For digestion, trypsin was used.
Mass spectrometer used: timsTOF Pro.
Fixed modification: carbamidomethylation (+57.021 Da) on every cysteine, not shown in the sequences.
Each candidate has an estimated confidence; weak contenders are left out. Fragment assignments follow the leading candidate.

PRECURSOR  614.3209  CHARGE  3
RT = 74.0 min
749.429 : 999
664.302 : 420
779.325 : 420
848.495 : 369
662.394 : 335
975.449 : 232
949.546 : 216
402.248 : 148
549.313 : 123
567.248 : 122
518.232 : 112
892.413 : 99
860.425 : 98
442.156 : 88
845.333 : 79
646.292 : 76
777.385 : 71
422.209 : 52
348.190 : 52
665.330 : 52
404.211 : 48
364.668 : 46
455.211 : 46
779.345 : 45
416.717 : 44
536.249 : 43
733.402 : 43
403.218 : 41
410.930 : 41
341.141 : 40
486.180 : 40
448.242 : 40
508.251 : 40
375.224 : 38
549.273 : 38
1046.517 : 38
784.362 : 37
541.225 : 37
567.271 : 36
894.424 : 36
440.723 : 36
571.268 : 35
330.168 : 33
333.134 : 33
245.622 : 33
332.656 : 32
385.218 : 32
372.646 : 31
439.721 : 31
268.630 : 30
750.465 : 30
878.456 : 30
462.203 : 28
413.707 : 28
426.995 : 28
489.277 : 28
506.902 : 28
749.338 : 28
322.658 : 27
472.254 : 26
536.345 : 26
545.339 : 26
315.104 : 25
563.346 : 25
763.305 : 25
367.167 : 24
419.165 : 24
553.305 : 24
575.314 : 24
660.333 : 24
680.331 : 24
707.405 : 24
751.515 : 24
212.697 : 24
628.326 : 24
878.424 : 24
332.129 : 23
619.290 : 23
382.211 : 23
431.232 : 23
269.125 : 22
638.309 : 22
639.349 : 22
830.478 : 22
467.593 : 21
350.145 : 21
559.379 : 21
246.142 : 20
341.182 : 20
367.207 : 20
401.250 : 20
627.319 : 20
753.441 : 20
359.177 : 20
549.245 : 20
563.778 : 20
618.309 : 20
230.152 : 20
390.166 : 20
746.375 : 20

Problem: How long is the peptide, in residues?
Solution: Number of residues: 16.

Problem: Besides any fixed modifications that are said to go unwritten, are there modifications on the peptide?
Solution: The answer is no.

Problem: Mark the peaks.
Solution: {"y3": 402.248, "y4": 549.313, "y5": 662.394, "y6": 749.429, "y6++": 375.224, "y7": 848.495, "y8": 949.546, "b3": 350.145, "b5": 536.249, "b5++": 268.630, "b6": 664.302, "b6++": 332.656, "b7": 779.325, "b7++": 390.166, "b8": 892.413, "y3-NH3": 385.218, "y7-H2O": 830.478, "b3-H2O": 332.129, "b4-H2O": 419.165, "b5-H2O": 518.232, "b6-H2O": 646.292, "b9-H2O": 975.449, "b12-NH3++": 638.309, "a5": 508.251, "int(SLF)": 348.190, "int(PHSVQ)": 549.273}

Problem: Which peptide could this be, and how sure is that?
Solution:
  DPHSVQDITVSLFVQR, probability 0.99